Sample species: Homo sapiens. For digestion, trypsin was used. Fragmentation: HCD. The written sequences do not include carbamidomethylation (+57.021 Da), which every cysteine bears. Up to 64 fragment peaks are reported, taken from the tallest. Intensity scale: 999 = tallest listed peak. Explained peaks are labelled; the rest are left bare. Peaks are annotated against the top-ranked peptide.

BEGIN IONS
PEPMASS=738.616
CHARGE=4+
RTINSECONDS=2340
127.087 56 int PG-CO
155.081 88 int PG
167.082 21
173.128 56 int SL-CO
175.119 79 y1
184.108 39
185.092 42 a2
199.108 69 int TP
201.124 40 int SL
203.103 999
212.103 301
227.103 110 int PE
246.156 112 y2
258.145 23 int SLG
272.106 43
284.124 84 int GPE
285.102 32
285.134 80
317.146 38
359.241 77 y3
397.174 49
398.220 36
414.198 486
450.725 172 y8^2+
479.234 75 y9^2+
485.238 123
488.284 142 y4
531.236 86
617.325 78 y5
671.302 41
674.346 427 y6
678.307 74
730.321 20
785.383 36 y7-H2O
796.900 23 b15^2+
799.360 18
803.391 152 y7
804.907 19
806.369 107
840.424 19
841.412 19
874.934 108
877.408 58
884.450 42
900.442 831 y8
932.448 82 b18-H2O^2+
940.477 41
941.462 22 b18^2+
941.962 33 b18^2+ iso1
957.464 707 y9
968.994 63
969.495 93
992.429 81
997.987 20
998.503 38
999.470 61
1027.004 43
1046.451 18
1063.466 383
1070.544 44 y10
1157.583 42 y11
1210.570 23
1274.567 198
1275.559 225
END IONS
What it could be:
  DPGPPRPHRPEATPSMASLGPEGEELAR 90%
PTMs: none
Explained intensity: 47%
Residues whose order the peaks leave open: D1-S15, M16-A17